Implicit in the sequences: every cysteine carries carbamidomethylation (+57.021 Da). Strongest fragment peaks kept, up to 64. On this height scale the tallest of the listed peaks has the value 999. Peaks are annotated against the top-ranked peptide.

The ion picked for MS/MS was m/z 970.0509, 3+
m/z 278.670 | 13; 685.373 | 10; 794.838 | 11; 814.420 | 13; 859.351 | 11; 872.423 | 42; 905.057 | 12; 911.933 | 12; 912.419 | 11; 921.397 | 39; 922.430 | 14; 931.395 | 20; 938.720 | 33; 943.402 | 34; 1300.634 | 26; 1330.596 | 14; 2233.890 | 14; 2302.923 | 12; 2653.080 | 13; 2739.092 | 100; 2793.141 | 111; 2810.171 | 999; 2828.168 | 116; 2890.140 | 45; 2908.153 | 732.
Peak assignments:
| m/z | ion |
|---|---|
| 2908.153 | p |
| 1330.596 | y_10 |
| 2233.890 | y_17 |
| 278.670 | y_4^2 |
| 814.420 | y_6 |
| 2302.923 | y_18-H3PO4 |
| 859.351 | y_13^2 |
| 794.838 | y_12^2 |
| 685.373 | y_5 |
Call: VHDRS(+79.97)EEEEEEEEEEEEEQPRR
Match probability: 0.90
Modifications: phosphorylation on S5 | Formula: C111H171N34O56P | Calculated monoisotopic mass: 2907.1316 Da | Error: -0.2 ppm | Cleavages seen: 7 of 21 | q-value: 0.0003 | Source protein: DDB1- and CUL4-associated factor 8 (DCAF8, Q5TAQ9) | Measured neutral mass: 2907.131 Da | Order not fixed by the main ion series: V1-S5, Q19-R22

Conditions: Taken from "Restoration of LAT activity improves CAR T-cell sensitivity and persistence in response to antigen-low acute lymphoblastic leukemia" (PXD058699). Sampled organism(s): Homo sapiens. Digestion protease: trypsin. The peptides were measured on Q Exactive HF-X. Processing: isotope clusters collapsed and converted to charge 1; other peaks left as measured.